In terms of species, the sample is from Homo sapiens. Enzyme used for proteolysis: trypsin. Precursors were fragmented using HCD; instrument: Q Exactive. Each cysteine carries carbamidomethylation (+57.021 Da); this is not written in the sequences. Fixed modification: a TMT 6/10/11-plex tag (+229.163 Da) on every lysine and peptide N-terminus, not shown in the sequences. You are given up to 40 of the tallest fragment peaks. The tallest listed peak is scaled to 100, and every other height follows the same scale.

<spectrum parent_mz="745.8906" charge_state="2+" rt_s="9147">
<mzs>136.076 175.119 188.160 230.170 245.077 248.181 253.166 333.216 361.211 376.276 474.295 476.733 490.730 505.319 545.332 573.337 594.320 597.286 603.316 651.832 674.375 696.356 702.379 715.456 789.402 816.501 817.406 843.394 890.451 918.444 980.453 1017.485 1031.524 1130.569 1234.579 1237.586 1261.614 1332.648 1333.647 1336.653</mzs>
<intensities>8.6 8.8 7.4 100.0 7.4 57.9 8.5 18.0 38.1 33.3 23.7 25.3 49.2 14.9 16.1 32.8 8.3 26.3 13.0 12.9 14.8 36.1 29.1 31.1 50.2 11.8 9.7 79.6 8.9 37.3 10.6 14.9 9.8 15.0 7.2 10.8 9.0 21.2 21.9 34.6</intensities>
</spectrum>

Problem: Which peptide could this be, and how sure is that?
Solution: MLAEDELRDAV, 0.99

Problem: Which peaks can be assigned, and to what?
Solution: 230.170 is intact tag, 333.216 is a1+, 361.211 is b1+, 474.295 is b2+, 545.332 is b3+, 573.337 is y5+, 594.320 is b8++, 651.832 is b9++, 674.375 is b4+, 702.379 is y6+, 789.402 is b5+, 817.406 is y7+, 890.451 is a6+, 918.444 is b6+, 1017.485 is y9+, 1031.524 is b7+, 1130.569 is y10+

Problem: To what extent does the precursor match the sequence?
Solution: +1.1 ppm, based on a calculated m/z of 745.8897.

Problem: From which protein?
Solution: ADP-ribosylation factor 1 (ARF1, P84077), residues 110 to 120 (not unique: other genes encoding it, 1).